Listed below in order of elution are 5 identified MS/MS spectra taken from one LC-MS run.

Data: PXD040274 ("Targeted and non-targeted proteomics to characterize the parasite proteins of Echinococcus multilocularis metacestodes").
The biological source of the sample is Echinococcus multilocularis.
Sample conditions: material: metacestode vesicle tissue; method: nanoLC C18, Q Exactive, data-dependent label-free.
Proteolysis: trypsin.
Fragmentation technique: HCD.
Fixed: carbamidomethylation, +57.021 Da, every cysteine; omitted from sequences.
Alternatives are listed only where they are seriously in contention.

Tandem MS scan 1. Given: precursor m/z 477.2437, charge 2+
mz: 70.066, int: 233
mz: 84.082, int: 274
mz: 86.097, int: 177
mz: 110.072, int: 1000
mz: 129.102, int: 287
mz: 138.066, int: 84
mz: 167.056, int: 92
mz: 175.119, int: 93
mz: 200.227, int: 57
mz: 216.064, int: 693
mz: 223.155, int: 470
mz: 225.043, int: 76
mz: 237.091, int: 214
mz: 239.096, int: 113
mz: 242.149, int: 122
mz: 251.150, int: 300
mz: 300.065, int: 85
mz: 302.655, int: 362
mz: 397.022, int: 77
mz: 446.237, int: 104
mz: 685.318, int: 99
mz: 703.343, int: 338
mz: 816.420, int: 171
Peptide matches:
#1 HLQEEAAR 99%
Molecular formula: C39H64N14O14
Precursor error: +0.2 ppm
Intensity explained: 50%
Bonds covered: 4 of 7
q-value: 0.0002
Source protein: threonine--tRNA ligase (EmuJ_000375800, A0A068Y0I8)
Taxon: Echinococcus multilocularis
Stretches of unproven order: Q3-E4, E5-A7
Peaks accounted for:
mz: 70.066, int: 233 "unassigned"
mz: 84.082, int: 274 "unassigned"
mz: 86.097, int: 177 "L/I immonium"
mz: 110.072, int: 1000 "H immonium"
mz: 129.102, int: 287 "unassigned"
mz: 138.066, int: 84 "unassigned"
mz: 167.056, int: 92 "unassigned"
mz: 175.119, int: 93 "y1"
mz: 200.227, int: 57 "unassigned"
mz: 216.064, int: 693 "unassigned"
mz: 223.155, int: 470 "a2"
mz: 225.043, int: 76 "unassigned"
mz: 237.091, int: 214 "unassigned"
mz: 239.096, int: 113 "unassigned"
mz: 242.149, int: 122 "LQ internal"
mz: 251.150, int: 300 "b2"
mz: 300.065, int: 85 "unassigned"
mz: 302.655, int: 362 "unassigned"
mz: 397.022, int: 77 "unassigned"
mz: 446.237, int: 104 "y4"
mz: 685.318, int: 99 "unassigned"
mz: 703.343, int: 338 "y6"
mz: 816.420, int: 171 "y7"

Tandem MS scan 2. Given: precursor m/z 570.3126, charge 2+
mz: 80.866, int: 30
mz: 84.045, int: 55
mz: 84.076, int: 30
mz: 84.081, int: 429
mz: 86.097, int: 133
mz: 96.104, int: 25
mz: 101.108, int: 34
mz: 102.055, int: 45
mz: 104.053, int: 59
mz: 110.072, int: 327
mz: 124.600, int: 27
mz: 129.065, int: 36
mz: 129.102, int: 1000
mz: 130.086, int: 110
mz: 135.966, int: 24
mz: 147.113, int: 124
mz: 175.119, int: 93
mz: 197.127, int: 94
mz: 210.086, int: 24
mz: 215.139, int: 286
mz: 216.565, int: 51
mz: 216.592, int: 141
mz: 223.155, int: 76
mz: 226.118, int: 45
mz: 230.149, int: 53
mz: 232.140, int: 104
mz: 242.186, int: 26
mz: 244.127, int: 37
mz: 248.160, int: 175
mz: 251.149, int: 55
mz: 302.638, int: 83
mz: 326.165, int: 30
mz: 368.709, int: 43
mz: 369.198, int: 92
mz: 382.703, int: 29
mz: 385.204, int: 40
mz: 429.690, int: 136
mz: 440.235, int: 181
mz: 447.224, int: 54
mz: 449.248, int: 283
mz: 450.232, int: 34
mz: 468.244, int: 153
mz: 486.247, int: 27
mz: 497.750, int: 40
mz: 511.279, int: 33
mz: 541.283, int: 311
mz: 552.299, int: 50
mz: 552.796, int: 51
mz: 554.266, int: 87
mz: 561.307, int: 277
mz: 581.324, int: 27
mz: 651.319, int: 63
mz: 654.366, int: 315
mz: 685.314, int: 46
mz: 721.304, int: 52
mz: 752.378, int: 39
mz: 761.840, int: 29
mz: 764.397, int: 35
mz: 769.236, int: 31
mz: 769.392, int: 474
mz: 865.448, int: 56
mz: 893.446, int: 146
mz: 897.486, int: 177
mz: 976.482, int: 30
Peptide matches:
#1 EIKDLTAHGR 99%
Molecular formula: C48H82N16O16
Precursor error: +1.0 ppm
Intensity explained: 53%
Bonds covered: 8 of 9
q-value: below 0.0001
Stretches of unproven order: E1-I2
Peaks accounted for:
mz: 80.866, int: 30 "unassigned"
mz: 84.045, int: 55 "E-H2O immonium"
mz: 84.076, int: 30 "unassigned"
mz: 84.081, int: 429 "K-NH3 immonium"
mz: 86.097, int: 133 "L/I immonium"
mz: 96.104, int: 25 "unassigned"
mz: 101.108, int: 34 "K immonium"
mz: 102.055, int: 45 "a1"
mz: 104.053, int: 59 "unassigned"
mz: 110.072, int: 327 "H immonium"
mz: 124.600, int: 27 "unassigned"
mz: 129.065, int: 36 "unassigned"
mz: 129.102, int: 1000 "unassigned"
mz: 130.086, int: 110 "unassigned"
mz: 135.966, int: 24 "unassigned"
mz: 147.113, int: 124 "unassigned"
mz: 175.119, int: 93 "y1"
mz: 197.127, int: 94 "unassigned"
mz: 210.086, int: 24 "unassigned"
mz: 215.139, int: 286 "a2"
mz: 216.565, int: 51 "unassigned"
mz: 216.592, int: 141 "unassigned"
mz: 223.155, int: 76 "unassigned"
mz: 226.118, int: 45 "unassigned"
mz: 230.149, int: 53 "unassigned"
mz: 232.140, int: 104 "y2"
mz: 242.186, int: 26 "IK internal"
mz: 244.127, int: 37 "KD internal"
mz: 248.160, int: 175 "unassigned"
mz: 251.149, int: 55 "unassigned"
mz: 302.638, int: 83 "unassigned"
mz: 326.165, int: 30 "unassigned"
mz: 368.709, int: 43 "unassigned"
mz: 369.198, int: 92 "y3"
mz: 382.703, int: 29 "unassigned"
mz: 385.204, int: 40 "y7²⁺"
mz: 429.690, int: 136 "unassigned"
mz: 440.235, int: 181 "y4"
mz: 447.224, int: 54 "unassigned"
mz: 449.248, int: 283 "y8²⁺"
mz: 450.232, int: 34 "unassigned"
mz: 468.244, int: 153 "b4-H2O"
mz: 486.247, int: 27 "unassigned"
mz: 497.750, int: 40 "unassigned"
mz: 511.279, int: 33 "unassigned"
mz: 541.283, int: 311 "y5"
mz: 552.299, int: 50 "unassigned"
mz: 552.796, int: 51 "unassigned"
mz: 554.266, int: 87 "unassigned"
mz: 561.307, int: 277 "parent-H2O²⁺"
mz: 581.324, int: 27 "b5-H2O"
mz: 651.319, int: 63 "unassigned"
mz: 654.366, int: 315 "y6"
mz: 685.314, int: 46 "unassigned"
mz: 721.304, int: 52 "unassigned"
mz: 752.378, int: 39 "unassigned"
mz: 761.840, int: 29 "unassigned"
mz: 764.397, int: 35 "unassigned"
mz: 769.236, int: 31 "unassigned"
mz: 769.392, int: 474 "y7"
mz: 865.448, int: 56 "unassigned"
mz: 893.446, int: 146 "unassigned"
mz: 897.486, int: 177 "y8"
mz: 976.482, int: 30 "unassigned"

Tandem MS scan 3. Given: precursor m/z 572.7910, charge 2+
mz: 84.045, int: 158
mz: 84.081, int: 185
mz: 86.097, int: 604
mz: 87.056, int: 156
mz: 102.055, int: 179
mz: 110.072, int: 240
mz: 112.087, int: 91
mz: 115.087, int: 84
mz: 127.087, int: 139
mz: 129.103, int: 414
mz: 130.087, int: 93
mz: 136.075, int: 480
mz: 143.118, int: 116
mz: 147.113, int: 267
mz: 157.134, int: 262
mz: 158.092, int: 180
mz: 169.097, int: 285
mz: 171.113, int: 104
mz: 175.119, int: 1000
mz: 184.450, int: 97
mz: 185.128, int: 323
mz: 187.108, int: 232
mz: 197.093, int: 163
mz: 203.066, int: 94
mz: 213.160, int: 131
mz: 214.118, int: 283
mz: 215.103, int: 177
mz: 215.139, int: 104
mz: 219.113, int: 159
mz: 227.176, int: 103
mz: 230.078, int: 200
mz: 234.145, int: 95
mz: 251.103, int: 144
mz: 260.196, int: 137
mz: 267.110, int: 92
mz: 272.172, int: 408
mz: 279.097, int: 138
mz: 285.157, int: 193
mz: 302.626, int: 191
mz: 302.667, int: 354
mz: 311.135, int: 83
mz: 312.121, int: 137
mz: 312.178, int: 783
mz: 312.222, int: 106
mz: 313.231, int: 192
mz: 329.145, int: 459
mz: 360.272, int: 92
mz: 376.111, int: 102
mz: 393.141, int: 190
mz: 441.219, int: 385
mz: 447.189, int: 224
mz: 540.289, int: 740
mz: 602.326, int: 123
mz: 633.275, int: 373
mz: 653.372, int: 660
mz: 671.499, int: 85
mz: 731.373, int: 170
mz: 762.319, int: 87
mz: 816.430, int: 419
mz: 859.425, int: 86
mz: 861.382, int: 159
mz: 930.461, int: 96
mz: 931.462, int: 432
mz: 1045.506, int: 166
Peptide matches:
#1 VNDYLVEHR 99%
Molecular formula: C50H77N15O16
Precursor error: +0.2 ppm
Intensity explained: 57%
Bonds covered: 8 of 8
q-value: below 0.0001
Stretches of unproven order: none
Peaks accounted for:
mz: 84.045, int: 158 "E-H2O immonium"
mz: 84.081, int: 185 "unassigned"
mz: 86.097, int: 604 "L/I immonium"
mz: 87.056, int: 156 "N immonium"
mz: 102.055, int: 179 "E immonium"
mz: 110.072, int: 240 "H immonium"
mz: 112.087, int: 91 "R-NH3 immonium"
mz: 115.087, int: 84 "unassigned"
mz: 127.087, int: 139 "unassigned"
mz: 129.103, int: 414 "unassigned"
mz: 130.087, int: 93 "unassigned"
mz: 136.075, int: 480 "Y immonium"
mz: 143.118, int: 116 "unassigned"
mz: 147.113, int: 267 "unassigned"
mz: 157.134, int: 262 "unassigned"
mz: 158.092, int: 180 "y1-NH3"
mz: 169.097, int: 285 "unassigned"
mz: 171.113, int: 104 "unassigned"
mz: 175.119, int: 1000 "y1"
mz: 184.450, int: 97 "unassigned"
mz: 185.128, int: 323 "unassigned"
mz: 187.108, int: 232 "unassigned"
mz: 197.093, int: 163 "b2-NH3"
mz: 203.066, int: 94 "unassigned"
mz: 213.160, int: 131 "LV internal"
mz: 214.118, int: 283 "b2"
mz: 215.103, int: 177 "unassigned"
mz: 215.139, int: 104 "unassigned"
mz: 219.113, int: 159 "unassigned"
mz: 227.176, int: 103 "unassigned"
mz: 230.078, int: 200 "ND internal"
mz: 234.145, int: 95 "unassigned"
mz: 251.103, int: 144 "DY-CO internal"
mz: 260.196, int: 137 "unassigned"
mz: 267.110, int: 92 "EH internal"
mz: 272.172, int: 408 "unassigned"
mz: 279.097, int: 138 "DY internal"
mz: 285.157, int: 193 "unassigned"
mz: 302.626, int: 191 "unassigned"
mz: 302.667, int: 354 "unassigned"
mz: 311.135, int: 83 "b3-H2O"
mz: 312.121, int: 137 "b3-NH3"
mz: 312.178, int: 783 "y2"
mz: 312.222, int: 106 "unassigned"
mz: 313.231, int: 192 "unassigned"
mz: 329.145, int: 459 "b3"
mz: 360.272, int: 92 "unassigned"
mz: 376.111, int: 102 "unassigned"
mz: 393.141, int: 190 "NDY internal"
mz: 441.219, int: 385 "y3"
mz: 447.189, int: 224 "unassigned"
mz: 540.289, int: 740 "y4"
mz: 602.326, int: 123 "unassigned"
mz: 633.275, int: 373 "unassigned"
mz: 653.372, int: 660 "y5"
mz: 671.499, int: 85 "unassigned"
mz: 731.373, int: 170 "unassigned"
mz: 762.319, int: 87 "unassigned"
mz: 816.430, int: 419 "y6"
mz: 859.425, int: 86 "unassigned"
mz: 861.382, int: 159 "unassigned"
mz: 930.461, int: 96 "unassigned"
mz: 931.462, int: 432 "y7"
mz: 1045.506, int: 166 "y8"

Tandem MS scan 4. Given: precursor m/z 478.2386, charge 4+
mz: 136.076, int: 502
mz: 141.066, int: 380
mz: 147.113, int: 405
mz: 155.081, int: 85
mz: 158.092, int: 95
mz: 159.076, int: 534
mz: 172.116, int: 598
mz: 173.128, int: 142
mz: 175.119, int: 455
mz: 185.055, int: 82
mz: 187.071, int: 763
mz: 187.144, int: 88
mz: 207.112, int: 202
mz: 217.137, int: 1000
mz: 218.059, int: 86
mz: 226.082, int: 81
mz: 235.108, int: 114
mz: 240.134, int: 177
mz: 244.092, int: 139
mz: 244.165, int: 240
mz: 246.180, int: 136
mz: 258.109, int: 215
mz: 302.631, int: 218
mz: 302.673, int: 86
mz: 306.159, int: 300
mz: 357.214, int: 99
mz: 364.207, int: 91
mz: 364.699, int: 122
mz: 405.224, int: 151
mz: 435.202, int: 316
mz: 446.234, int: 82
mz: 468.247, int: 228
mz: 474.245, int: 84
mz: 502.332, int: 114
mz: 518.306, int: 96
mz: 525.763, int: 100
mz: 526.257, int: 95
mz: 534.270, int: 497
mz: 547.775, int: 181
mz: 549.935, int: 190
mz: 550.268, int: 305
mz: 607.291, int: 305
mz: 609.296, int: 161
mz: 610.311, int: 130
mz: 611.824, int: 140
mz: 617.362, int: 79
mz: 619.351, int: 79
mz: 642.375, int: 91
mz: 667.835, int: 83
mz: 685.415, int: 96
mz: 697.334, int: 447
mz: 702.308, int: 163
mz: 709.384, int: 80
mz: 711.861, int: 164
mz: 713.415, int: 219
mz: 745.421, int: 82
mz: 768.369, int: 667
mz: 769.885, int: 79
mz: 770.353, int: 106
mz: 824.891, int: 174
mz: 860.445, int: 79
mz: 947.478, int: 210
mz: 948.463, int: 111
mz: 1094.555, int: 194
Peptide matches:
#1 MIQDAEKFSDQDKQVK 99%
Molecular formula: C81H132N22O29S
Precursor error: +0.1 ppm
Intensity explained: 25%
Bonds covered: 10 of 15
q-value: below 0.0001
Stretches of unproven order: M1-D4, A5-E6, K13-Q14
Peaks accounted for:
mz: 136.076, int: 502 "unassigned"
mz: 141.066, int: 380 "unassigned"
mz: 147.113, int: 405 "y1"
mz: 155.081, int: 85 "unassigned"
mz: 158.092, int: 95 "unassigned"
mz: 159.076, int: 534 "unassigned"
mz: 172.116, int: 598 "unassigned"
mz: 173.128, int: 142 "unassigned"
mz: 175.119, int: 455 "unassigned"
mz: 185.055, int: 82 "unassigned"
mz: 187.071, int: 763 "unassigned"
mz: 187.144, int: 88 "unassigned"
mz: 207.112, int: 202 "unassigned"
mz: 217.137, int: 1000 "a2"
mz: 218.059, int: 86 "unassigned"
mz: 226.082, int: 81 "unassigned"
mz: 235.108, int: 114 "unassigned"
mz: 240.134, int: 177 "unassigned"
mz: 244.092, int: 139 "unassigned"
mz: 244.165, int: 240 "unassigned"
mz: 246.180, int: 136 "y2"
mz: 258.109, int: 215 "unassigned"
mz: 302.631, int: 218 "unassigned"
mz: 302.673, int: 86 "unassigned"
mz: 306.159, int: 300 "unassigned"
mz: 357.214, int: 99 "y3-NH3"
mz: 364.207, int: 91 "y6-H2O²⁺"
mz: 364.699, int: 122 "y6-NH3²⁺"
mz: 405.224, int: 151 "unassigned"
mz: 435.202, int: 316 "unassigned"
mz: 446.234, int: 82 "unassigned"
mz: 468.247, int: 228 "unassigned"
mz: 474.245, int: 84 "y8²⁺"
mz: 502.332, int: 114 "y4"
mz: 518.306, int: 96 "unassigned"
mz: 525.763, int: 100 "unassigned"
mz: 526.257, int: 95 "unassigned"
mz: 534.270, int: 497 "unassigned"
mz: 547.775, int: 181 "y9²⁺"
mz: 549.935, int: 190 "unassigned"
mz: 550.268, int: 305 "unassigned"
mz: 607.291, int: 305 "unassigned"
mz: 609.296, int: 161 "unassigned"
mz: 610.311, int: 130 "unassigned"
mz: 611.824, int: 140 "y10²⁺"
mz: 617.362, int: 79 "y5"
mz: 619.351, int: 79 "unassigned"
mz: 642.375, int: 91 "unassigned"
mz: 667.835, int: 83 "y11-NH3²⁺"
mz: 685.415, int: 96 "unassigned"
mz: 697.334, int: 447 "unassigned"
mz: 702.308, int: 163 "unassigned"
mz: 709.384, int: 80 "unassigned"
mz: 711.861, int: 164 "y12²⁺"
mz: 713.415, int: 219 "unassigned"
mz: 745.421, int: 82 "y6"
mz: 768.369, int: 667 "unassigned"
mz: 769.885, int: 79 "unassigned"
mz: 770.353, int: 106 "unassigned"
mz: 824.891, int: 174 "y14-NH3²⁺"
mz: 860.445, int: 79 "y7"
mz: 947.478, int: 210 "y8"
mz: 948.463, int: 111 "unassigned"
mz: 1094.555, int: 194 "y9"

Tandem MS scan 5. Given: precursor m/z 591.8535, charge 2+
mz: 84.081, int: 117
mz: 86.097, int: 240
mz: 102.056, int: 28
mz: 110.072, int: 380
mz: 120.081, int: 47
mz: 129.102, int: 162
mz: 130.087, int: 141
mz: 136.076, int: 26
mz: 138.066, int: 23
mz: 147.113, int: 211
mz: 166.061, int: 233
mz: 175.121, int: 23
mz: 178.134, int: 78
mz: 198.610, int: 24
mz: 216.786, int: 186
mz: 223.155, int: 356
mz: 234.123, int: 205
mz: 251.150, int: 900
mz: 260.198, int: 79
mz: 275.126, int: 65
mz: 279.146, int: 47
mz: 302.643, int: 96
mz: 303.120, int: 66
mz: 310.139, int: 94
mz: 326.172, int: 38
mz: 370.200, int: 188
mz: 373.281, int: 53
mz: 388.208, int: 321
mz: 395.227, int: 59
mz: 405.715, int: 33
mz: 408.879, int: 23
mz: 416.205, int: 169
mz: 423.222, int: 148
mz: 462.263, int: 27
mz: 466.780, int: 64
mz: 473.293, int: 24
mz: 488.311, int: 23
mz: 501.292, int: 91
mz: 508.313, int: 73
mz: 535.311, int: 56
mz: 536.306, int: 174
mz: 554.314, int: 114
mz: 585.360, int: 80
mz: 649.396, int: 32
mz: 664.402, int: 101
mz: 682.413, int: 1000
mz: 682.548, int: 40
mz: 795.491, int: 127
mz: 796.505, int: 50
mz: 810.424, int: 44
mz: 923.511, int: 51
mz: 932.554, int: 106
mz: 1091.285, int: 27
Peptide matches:
#1 LHHLPPDLLK 99%
Molecular formula: C56H91N15O13
Precursor error: +0.3 ppm
Intensity explained: 76%
Bonds covered: 9 of 9
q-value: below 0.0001
Stretches of unproven order: none
Peaks accounted for:
mz: 84.081, int: 117 "K-NH3 immonium"
mz: 86.097, int: 240 "L/I immonium"
mz: 102.056, int: 28 "unassigned"
mz: 110.072, int: 380 "H immonium"
mz: 120.081, int: 47 "unassigned"
mz: 129.102, int: 162 "y1-H2O"
mz: 130.087, int: 141 "y1-NH3"
mz: 136.076, int: 26 "unassigned"
mz: 138.066, int: 23 "unassigned"
mz: 147.113, int: 211 "y1"
mz: 166.061, int: 233 "unassigned"
mz: 175.121, int: 23 "unassigned"
mz: 178.134, int: 78 "unassigned"
mz: 198.610, int: 24 "unassigned"
mz: 216.786, int: 186 "unassigned"
mz: 223.155, int: 356 "a2"
mz: 234.123, int: 205 "unassigned"
mz: 251.150, int: 900 "b2"
mz: 260.198, int: 79 "y2"
mz: 275.126, int: 65 "HH internal"
mz: 279.146, int: 47 "unassigned"
mz: 302.643, int: 96 "unassigned"
mz: 303.120, int: 66 "unassigned"
mz: 310.139, int: 94 "PPD internal"
mz: 326.172, int: 38 "PDL internal"
mz: 370.200, int: 188 "b3-H2O"
mz: 373.281, int: 53 "y3"
mz: 388.208, int: 321 "b3"
mz: 395.227, int: 59 "unassigned"
mz: 405.715, int: 33 "b7²⁺"
mz: 408.879, int: 23 "unassigned"
mz: 416.205, int: 169 "unassigned"
mz: 423.222, int: 148 "LPPD internal"
mz: 462.263, int: 27 "b8²⁺"
mz: 466.780, int: 64 "y8²⁺"
mz: 473.293, int: 24 "unassigned"
mz: 488.311, int: 23 "y4"
mz: 501.292, int: 91 "b4"
mz: 508.313, int: 73 "unassigned"
mz: 535.311, int: 56 "y9²⁺"
mz: 536.306, int: 174 "PPDLL internal"
mz: 554.314, int: 114 "unassigned"
mz: 585.360, int: 80 "y5"
mz: 649.396, int: 32 "unassigned"
mz: 664.402, int: 101 "y6-H2O"
mz: 682.413, int: 1000 "y6"
mz: 682.548, int: 40 "unassigned"
mz: 795.491, int: 127 "y7"
mz: 796.505, int: 50 "unassigned"
mz: 810.424, int: 44 "b7"
mz: 923.511, int: 51 "b8"
mz: 932.554, int: 106 "y8"
mz: 1091.285, int: 27 "unassigned"